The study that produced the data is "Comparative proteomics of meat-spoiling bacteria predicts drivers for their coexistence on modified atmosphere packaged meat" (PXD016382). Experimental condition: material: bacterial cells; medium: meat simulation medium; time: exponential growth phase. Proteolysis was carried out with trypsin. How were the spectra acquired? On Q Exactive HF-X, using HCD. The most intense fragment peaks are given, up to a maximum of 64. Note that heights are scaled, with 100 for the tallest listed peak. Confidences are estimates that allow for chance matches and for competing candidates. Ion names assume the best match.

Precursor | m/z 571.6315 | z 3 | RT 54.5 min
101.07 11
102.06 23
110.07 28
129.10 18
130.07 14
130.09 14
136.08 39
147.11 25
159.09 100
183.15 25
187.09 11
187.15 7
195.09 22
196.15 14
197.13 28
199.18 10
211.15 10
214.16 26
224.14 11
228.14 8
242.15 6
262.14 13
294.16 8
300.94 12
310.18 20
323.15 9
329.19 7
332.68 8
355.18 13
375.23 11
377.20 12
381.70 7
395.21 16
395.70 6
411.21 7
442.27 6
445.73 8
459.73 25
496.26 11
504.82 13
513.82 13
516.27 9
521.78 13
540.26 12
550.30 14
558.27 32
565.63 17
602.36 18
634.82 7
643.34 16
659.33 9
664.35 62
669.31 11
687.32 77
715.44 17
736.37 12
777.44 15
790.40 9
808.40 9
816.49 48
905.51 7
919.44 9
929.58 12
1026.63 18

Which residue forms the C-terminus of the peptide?
Lysine, i.e. K.

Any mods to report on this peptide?
No.

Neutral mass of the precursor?
It comes to 1711.873 Da, via (m/z − 1.00728) × 3.

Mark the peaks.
{"147.11": "y1", "310.18": "y2", "496.26": "y3", "664.35": "y5", "332.68": "y5²⁺", "777.44": "y6", "905.51": "y7", "521.78": "y8²⁺", "550.30": "y9²⁺", "643.34": "y10²⁺", "736.37": "y11²⁺", "242.15": "b2", "808.40": "b6", "129.10": "y1-H2O", "130.09": "y1-NH3", "634.82": "y10-NH3²⁺", "224.14": "b2-H2O", "411.21": "b3-NH3", "790.40": "b6-H2O", "395.70": "b6-H2O²⁺", "919.44": "b7-NH3", "459.73": "b7-H2O²⁺", "516.27": "b8-H2O²⁺", "101.07": "a1", "214.16": "a2", "565.63": "p-H2O³⁺", "183.15": "IP-CO internal", "211.15": "IP internal", "323.15": "GHQ internal", "355.18": "PAW internal", "110.07": "immonium H", "136.08": "immonium Y", "159.09": "immonium W"}

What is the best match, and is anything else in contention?
* QLWWGHQIPAWYK | 90%
Further peaks fit a co-eluting peptide: HGVTYEPLTLNILDK, charge 3, m/z 571.65; its peaks: b2 195.09, y2 262.14, y3 375.23, b4 395.21, b5 558.27, y5 602.36, b6 687.32, y6 715.44, y7 816.49, y8 929.58, y9 1026.63